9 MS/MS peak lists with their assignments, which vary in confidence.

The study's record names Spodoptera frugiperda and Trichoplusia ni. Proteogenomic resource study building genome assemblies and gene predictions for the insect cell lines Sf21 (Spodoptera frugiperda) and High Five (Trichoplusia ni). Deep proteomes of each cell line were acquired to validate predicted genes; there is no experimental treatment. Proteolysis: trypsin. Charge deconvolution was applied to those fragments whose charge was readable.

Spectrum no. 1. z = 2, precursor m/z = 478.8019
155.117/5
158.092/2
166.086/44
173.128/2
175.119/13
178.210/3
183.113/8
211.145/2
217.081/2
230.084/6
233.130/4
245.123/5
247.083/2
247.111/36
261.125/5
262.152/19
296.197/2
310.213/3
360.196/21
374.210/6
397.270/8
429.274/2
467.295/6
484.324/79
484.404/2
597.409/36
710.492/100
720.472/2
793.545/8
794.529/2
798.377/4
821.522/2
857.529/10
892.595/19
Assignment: VM[+15.9949]LLPLVR (high, 99%)
Order taken from the database: P5-V7
Explained peaks: 175.119 -> y_1, 484.324 -> y_4, 597.409 -> y_5, 710.492 -> y_6, 857.529 -> y_7, 247.111 -> b_2, 360.196 -> b_3, 158.092 -> y_1-NH3, 467.295 -> y_4-NH3, 183.113 -> b_2-CH4SO, 296.197 -> b_3-CH4SO, 211.145 -> internal LP, 233.130 -> internal M[+15.9949]L-CO, 261.125 -> internal M[+15.9949]L, 310.213 -> internal PLV, 374.210 -> internal M[+15.9949]LL

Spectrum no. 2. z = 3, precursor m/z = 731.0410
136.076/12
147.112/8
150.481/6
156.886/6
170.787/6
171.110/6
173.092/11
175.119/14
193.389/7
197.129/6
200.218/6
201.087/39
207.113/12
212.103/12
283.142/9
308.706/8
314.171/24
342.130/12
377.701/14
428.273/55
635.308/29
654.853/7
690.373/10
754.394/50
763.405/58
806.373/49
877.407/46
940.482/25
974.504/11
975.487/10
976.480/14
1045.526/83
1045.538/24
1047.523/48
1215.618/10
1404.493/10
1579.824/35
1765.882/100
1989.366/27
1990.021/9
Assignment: KGFTDITPNAVAVAGNPEDFK (fairly high, 90%)
Order taken from the database: K1-T7, P8-N9, G15-N16, P17-F20
Explained peaks: 147.112 -> y_1, 635.308 -> y_5, 806.373 -> y_7, 877.407 -> y_8, 976.480 -> y_9, 1047.523 -> y_10, 763.405 -> b_7, 974.504 -> b_9, 1045.526 -> b_10, 1215.618 -> b_12, 1765.882 -> b_18-NH3, 940.482 -> b_19-H2O++, 212.103 -> internal PN, 283.142 -> internal PNA, 342.130 -> internal PED

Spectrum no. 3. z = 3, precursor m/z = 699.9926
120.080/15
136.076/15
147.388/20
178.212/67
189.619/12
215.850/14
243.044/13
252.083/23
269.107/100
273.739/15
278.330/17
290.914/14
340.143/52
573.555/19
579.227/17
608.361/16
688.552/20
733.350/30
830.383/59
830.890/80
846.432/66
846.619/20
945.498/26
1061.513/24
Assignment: MHAVPYDSHDVLSDENLR (fairly high, 90%)
Order taken from the database: M1-H2, P5-D10, S13-R18
Explained peaks: 733.350 -> y_6, 846.432 -> y_7, 945.498 -> y_8, 830.383 -> y_14++, 269.107 -> b_2, 340.143 -> b_3, 136.076 -> imm. Y, 830.890 -> y_14++ 13C

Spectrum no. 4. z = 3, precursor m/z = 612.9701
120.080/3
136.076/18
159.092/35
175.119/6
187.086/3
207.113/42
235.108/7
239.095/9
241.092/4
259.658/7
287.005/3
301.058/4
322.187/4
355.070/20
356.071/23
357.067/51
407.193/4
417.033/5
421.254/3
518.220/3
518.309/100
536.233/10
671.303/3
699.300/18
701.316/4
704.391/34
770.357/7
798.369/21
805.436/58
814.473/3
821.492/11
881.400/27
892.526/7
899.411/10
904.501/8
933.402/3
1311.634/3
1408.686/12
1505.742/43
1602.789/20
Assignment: SFPPPDEYVTWPVFR (high, 99%)
Order taken from the database: S1-F2, D6-Y8
Explained peaks: 175.119 -> y_1, 322.187 -> y_2, 421.254 -> y_3, 518.309 -> y_4, 259.658 -> y_4++, 704.391 -> y_5, 805.436 -> y_6, 904.501 -> y_7, 1311.634 -> y_10, 1408.686 -> y_11, 1505.742 -> y_12, 1602.789 -> y_13, 235.108 -> b_2, 933.402 -> b_8, 207.113 -> a_2, 407.193 -> internal PPPD, 536.233 -> internal PPPDE, 699.300 -> internal PPPDEY, 701.316 -> internal PPDEYV, 120.080 -> imm. F, 136.076 -> imm. Y, 159.092 -> imm. W

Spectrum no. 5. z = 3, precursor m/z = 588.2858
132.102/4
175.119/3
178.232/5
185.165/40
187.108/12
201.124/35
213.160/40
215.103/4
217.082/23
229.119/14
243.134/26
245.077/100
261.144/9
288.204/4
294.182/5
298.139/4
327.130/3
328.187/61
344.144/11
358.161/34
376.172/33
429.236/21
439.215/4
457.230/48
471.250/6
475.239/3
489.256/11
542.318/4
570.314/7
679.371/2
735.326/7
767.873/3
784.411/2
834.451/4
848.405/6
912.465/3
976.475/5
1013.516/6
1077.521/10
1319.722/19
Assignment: DLDAGTLTQIEM[+15.9949]FHR (fairly high, 90%)
Order taken from the database: D1-L2, A4-L7, E11-H14
Explained peaks: 175.119 -> y_1, 735.326 -> y_5, 848.405 -> y_6, 976.475 -> y_7, 1077.521 -> y_8, 767.873 -> y_13++, 229.119 -> b_2, 344.144 -> b_3, 784.411 -> y_6-CH4SO, 912.465 -> y_7-CH4SO, 1013.516 -> y_8-CH4SO, 201.124 -> a_2

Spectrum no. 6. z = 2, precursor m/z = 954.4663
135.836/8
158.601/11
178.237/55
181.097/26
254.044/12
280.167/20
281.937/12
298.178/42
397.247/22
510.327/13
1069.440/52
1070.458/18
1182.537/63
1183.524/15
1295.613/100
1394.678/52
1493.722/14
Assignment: SEPTVVIIDTMSSGNTEK (fairly high, 90%)
Order taken from the database: S1-V5, D9-K18
Explained peaks: 1069.440 -> y_10, 1182.537 -> y_11, 1295.613 -> y_12, 1394.678 -> y_13, 510.327 -> internal PTVVI

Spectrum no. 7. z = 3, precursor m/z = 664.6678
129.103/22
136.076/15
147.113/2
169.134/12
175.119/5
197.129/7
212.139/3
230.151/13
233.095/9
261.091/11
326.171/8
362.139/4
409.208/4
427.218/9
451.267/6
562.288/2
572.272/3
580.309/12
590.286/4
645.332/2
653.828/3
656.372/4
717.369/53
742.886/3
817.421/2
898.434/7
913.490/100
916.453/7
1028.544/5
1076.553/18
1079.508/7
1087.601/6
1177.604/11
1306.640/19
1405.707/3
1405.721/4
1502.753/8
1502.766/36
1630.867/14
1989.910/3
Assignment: METKPVETYPVHEYLR (high, 99%)
Order taken from the database: M1-E2, P10-V11, Y14-L15
Explained peaks: 175.119 -> y_1, 451.267 -> y_3, 580.309 -> y_4, 717.369 -> y_5, 913.490 -> y_7, 1076.553 -> y_8, 1177.604 -> y_9, 1306.640 -> y_10, 653.828 -> y_10++, 1405.707 -> y_11, 1502.766 -> y_12, 1630.867 -> y_13, 261.091 -> b_2, 362.139 -> b_3, 916.453 -> b_8, 1079.508 -> b_9, 742.886 -> y_12-H2O++, 898.434 -> b_8-H2O, 233.095 -> a_2, 169.134 -> internal PV-CO, 197.129 -> internal PV, 212.139 -> internal TK-H2O, 230.151 -> internal TK, 326.171 -> internal PVE, 427.218 -> internal PVET, 590.286 -> internal PVETY, 136.076 -> imm. Y

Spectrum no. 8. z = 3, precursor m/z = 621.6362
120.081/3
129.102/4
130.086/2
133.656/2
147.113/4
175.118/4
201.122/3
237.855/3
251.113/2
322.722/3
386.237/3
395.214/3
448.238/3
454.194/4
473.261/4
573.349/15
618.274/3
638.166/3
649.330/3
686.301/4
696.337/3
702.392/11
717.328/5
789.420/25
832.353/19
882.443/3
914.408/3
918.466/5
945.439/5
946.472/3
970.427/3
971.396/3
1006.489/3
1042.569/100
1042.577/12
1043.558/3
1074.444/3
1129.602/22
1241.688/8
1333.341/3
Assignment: KGGDMEVDLESEGGGVKR (fairly high, 90%)
Order taken from the database: K1-V7, G13-K17
Explained peaks: 175.118 -> y_1, 573.349 -> y_6, 702.392 -> y_7, 789.420 -> y_8, 395.214 -> y_8++, 918.466 -> y_9, 717.328 -> b_7, 832.353 -> b_8, 945.439 -> b_9

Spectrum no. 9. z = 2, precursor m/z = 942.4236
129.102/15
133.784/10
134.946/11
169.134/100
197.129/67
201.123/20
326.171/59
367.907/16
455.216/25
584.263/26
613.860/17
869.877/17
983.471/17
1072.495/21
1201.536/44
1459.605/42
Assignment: EVPVEEEM[+15.9949]QFETAMAK (low, 45%); alternatively EVPVEEEMQFETAM[+15.9949]AK (low, 45%)
The peaks do not settle the modification site.
Explained peaks (best match): 1072.495 -> y_9, 1201.536 -> y_10, 1459.605 -> y_12, 326.171 -> b_3, 129.102 -> y_1-H2O, 201.123 -> a_2, 455.216 -> internal PVEE